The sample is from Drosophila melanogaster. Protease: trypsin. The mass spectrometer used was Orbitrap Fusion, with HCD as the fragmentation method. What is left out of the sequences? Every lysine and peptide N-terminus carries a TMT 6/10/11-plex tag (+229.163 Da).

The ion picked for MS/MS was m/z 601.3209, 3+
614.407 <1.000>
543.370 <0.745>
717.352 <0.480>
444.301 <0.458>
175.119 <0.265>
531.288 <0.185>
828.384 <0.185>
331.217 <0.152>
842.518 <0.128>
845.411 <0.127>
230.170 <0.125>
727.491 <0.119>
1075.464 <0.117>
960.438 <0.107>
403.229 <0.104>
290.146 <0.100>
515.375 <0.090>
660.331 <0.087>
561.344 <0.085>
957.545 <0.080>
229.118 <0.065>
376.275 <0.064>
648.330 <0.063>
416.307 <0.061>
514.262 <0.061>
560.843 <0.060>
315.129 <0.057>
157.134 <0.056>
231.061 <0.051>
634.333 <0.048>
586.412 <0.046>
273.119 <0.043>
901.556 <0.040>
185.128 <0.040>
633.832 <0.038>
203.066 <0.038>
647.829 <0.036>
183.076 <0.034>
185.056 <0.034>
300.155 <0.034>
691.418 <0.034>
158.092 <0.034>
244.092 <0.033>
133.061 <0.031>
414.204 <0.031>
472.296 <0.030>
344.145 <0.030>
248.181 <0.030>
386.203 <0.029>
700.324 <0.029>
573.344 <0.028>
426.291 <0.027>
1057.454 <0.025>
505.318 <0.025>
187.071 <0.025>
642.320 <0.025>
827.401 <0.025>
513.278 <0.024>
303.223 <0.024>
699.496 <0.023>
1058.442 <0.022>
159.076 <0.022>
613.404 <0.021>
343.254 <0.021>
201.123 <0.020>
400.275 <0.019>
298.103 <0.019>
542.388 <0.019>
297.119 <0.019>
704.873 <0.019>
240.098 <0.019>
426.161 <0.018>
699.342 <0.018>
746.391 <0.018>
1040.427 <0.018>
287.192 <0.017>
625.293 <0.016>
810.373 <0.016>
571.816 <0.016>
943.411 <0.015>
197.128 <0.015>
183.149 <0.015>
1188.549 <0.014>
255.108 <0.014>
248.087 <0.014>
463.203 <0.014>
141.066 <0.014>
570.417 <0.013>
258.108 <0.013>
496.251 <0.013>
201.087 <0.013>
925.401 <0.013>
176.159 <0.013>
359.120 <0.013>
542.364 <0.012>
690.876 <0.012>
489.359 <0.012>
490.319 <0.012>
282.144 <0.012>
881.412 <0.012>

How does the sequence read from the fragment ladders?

Precursor m/z = 601.3209, charge = 3+, neutral mass = 1800.941 Da.

y ions read from the C-terminal end; the starting point is water plus a proton (19.018):
y1 175.119: +156.101 = R
y2 290.146: +115.027 = D
y3 403.229: +113.083 = L/I
y4 531.288: +128.059 = Q
y5 660.331: +129.043 = E
y6 717.352: +57.021 = G
y7 845.411: +128.059 = Q
y8 960.438: +115.027 = D
y9 1075.464: +115.026 = D
y10 1188.549: +113.085 = L/I
Going from the last y ion to the whole peptide (MH+): 613.40 = an unassigned stretch

The b-ion series, read from the N-terminus, with a start of 1.007 (one proton):
b1 331.217: +330.210 = T with the terminal +229.16
b2 444.301: +113.084 = L/I
b3 543.370: +99.069 = V
b4 614.407: +71.037 = A
b5 727.491: +113.084 = L/I
b6 842.518: +115.027 = D
b7 957.545: +115.027 = D

Match: TLVALDDQGEQLDR, calculated mass 1800.942 Da. Note that the steps do not separate L from I.

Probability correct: 0.99
Assignments:
157.134,int. AL-CO
158.092,y1-NH3
159.076,int. GE-CO
175.119,y1
185.128,int. AL
187.071,int. GE
201.123,int. LD-CO
203.066,int. DD-CO
229.118,int. LD
230.170,whole tag
231.061,int. DD
240.098,int. EQ-H2O
244.092,int. DQ
258.108,int. EQ
273.119,y2-NH3
290.146,y2
297.119,int. QGE-H2O
300.155,int. ALD
303.223,a1
315.129,int. QGE
331.217,b1
344.145,int. LDD
359.120,int. DDQ
386.203,y3-NH3
403.229,y3
414.204,y7-H2O++
416.307,a2
426.291,b2-H2O
444.301,b2
513.278,y4-H2O
514.262,y4-NH3
515.375,a3
531.288,y4
543.370,b3
586.412,a4
614.407,b4
642.320,y5-H2O
660.331,y5
699.342,y6-H2O
699.496,a5
700.324,y6-NH3
717.352,y6
727.491,b5
827.401,y7-H2O
828.384,y7-NH3
842.518,b6
845.411,y7
943.411,y8-NH3
957.545,b7
960.438,y8
1057.454,y9-H2O
1058.442,y9-NH3
1075.464,y9
1188.549,y10